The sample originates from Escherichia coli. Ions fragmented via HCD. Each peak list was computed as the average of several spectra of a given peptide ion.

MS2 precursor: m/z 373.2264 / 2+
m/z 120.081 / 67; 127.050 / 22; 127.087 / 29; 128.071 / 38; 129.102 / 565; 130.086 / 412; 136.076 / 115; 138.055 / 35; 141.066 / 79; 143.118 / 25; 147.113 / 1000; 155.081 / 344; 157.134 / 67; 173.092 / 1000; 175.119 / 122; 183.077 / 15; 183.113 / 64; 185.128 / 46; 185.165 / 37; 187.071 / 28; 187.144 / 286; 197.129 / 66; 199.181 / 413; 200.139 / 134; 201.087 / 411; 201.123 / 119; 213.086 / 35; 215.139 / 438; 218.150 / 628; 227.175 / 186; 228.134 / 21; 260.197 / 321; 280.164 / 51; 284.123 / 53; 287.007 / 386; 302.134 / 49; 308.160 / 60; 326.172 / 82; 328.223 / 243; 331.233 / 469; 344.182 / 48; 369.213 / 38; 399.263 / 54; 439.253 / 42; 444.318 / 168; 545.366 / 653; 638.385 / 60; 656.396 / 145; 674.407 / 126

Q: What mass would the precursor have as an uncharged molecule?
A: Subtract 1.00728 from the m/z and multiply the result by 2: 744.438 Da.

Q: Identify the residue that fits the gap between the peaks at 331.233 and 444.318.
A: That is a gap of 113.085, so it matches leucine or isoleucine (L/I) (residue mass 113.084).

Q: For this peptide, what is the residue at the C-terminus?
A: Lysine, symbol K.

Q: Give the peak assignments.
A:
m/z 147.113: y1
m/z 218.150: y2
m/z 331.233: y3
m/z 444.318: y4
m/z 545.366: y5
m/z 674.407: y6
m/z 201.087: b2
m/z 302.134: b3
m/z 129.102: y1-H2O
m/z 130.086: y1-NH3
m/z 200.139: y2-H2O
m/z 201.123: y2-NH3
m/z 656.396: y6-H2O
m/z 183.077: b2-H2O
m/z 284.123: b3-H2O
m/z 173.092: a2
m/z 157.134: internal LA-CO
m/z 185.128: internal LA
m/z 187.144: internal TL-CO
m/z 197.129: internal TL-H2O
m/z 199.181: internal LL-CO
m/z 215.139: internal TL
m/z 227.175: internal LL
m/z 326.172: internal ETL-H2O
m/z 328.223: internal TLL
m/z 344.182: internal ETL
m/z 399.263: internal TLLA

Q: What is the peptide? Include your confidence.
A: {"AETLLAK": 0.99}

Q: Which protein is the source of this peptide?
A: Ribosomal RNA small subunit methyltransferase I (rsmI, P67087), residues 74 to 80.

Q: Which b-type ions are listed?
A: b2 and b3.

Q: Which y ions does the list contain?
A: y1, y2, y3, y4, y5 and y6.